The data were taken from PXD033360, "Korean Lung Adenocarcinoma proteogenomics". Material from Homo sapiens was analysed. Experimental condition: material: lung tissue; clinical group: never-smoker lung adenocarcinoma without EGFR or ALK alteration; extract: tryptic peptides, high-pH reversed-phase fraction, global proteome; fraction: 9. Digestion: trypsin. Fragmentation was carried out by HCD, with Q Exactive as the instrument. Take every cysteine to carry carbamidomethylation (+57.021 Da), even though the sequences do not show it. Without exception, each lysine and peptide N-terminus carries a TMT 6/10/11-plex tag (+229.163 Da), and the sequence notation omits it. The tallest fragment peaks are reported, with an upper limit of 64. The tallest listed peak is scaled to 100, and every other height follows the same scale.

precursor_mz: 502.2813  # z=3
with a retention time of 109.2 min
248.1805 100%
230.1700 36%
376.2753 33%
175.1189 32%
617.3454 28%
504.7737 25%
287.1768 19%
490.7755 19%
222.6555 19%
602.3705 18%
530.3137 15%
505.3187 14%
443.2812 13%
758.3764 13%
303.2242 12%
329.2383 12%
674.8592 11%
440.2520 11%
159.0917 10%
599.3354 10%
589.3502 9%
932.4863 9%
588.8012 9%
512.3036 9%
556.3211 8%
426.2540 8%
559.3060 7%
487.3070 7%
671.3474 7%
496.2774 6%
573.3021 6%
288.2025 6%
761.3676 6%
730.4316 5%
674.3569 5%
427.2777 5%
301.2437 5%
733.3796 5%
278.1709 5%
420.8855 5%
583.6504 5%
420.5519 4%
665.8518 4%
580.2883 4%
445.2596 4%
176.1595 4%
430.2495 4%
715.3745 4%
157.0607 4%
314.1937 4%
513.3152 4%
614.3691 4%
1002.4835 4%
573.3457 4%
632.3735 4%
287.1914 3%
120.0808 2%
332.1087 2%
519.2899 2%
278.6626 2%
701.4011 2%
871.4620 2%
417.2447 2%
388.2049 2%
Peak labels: 230.1700 [tag ion] | 175.1189 [y1] | 617.3454 [b4] | 287.1768 [y4²⁺] | 222.6555 [y3²⁺] | 530.3137 [b3] | 443.2812 [b2] | 758.3764 [y6-NH3] | 329.2383 [b1] | 599.3354 [b4-H2O] | 589.3502 [a4] | 932.4863 [b7] | 588.8012 [y10²⁺] | 512.3036 [b3-H2O] | 556.3211 [y4-NH3] | 426.2540 [b2-NH3] | 671.3474 [y5-NH3] | 496.2774 [p-H2O³⁺] | 730.4316 [b5] | 427.2777 [y3-NH3] | 301.2437 [a1] | 278.1709 [y4-H2O²⁺] | 580.2883 [y10-NH3²⁺] | 314.1937 [y2-NH3] | 573.3457 [y4] | 332.1087 [SDE internal] | 278.6626 [y4-NH3²⁺] | 871.4620 [y7-NH3] | 388.2049 [y6²⁺]
Top candidate: VNSSLSDELRR (very high)
Mods: only the fixed ones
Formula: C59[13C]4H110N19[15N]O22
Calculated monoisotopic mass: 1503.8208 Da
Error: +0.8 ppm
Backbone bonds with an ion: 8 of 10
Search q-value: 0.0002
Source protein: ARF GTPase-activating protein GIT1 (GIT1, Q9Y2X7)